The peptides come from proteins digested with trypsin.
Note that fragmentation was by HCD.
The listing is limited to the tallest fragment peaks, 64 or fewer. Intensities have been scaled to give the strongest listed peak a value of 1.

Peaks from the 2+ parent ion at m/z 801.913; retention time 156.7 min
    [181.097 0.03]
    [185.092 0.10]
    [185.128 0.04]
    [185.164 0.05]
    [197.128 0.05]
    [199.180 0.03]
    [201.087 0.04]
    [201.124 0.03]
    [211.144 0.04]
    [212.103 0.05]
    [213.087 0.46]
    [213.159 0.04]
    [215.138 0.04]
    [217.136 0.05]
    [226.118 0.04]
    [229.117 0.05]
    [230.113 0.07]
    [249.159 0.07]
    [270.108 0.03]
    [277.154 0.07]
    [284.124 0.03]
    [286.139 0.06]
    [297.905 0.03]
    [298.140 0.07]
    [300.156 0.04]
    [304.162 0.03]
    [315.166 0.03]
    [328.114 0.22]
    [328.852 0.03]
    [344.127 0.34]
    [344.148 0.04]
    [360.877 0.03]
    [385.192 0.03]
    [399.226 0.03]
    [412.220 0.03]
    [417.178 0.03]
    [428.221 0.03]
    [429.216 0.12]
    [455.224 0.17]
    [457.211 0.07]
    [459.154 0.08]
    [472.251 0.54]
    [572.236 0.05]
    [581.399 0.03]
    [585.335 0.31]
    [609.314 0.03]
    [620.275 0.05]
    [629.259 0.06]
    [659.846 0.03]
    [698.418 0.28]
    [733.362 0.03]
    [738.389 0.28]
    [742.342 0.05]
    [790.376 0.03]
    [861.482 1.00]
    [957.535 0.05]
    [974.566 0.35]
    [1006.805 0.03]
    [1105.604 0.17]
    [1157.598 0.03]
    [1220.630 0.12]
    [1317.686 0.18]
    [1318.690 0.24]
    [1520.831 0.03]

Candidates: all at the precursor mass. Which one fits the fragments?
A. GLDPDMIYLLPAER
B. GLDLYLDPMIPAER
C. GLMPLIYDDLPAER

Answer: A
b and y ion matches: 12 for A, 6 for B and 3 for C.

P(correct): 99%
Peak identities: y2 (304.162), y4 (472.251), y5 (585.335), y6 (698.418), y7 (861.482), y8 (974.566), y9 (1105.604), y10 (1220.630), y11 (1317.686), b3 (286.139), b6 (629.259), b7 (742.342), y4-NH3 (455.224), y8-NH3 (957.535), internal-DP-CO (185.092), internal-AE (201.087), internal-LD-CO (201.124), internal-LP (211.144), internal-DP (213.087), internal-LD (229.117), internal-IY-CO (249.159), internal-IY (277.154), internal-PAE (298.140), internal-DPD (328.114), internal-PDM (344.127), internal-PDMI (457.211), internal-DPDM (459.154), internal-PDMIY (620.275), internal-PDMIYL (733.362), y11 iso1 (1318.690)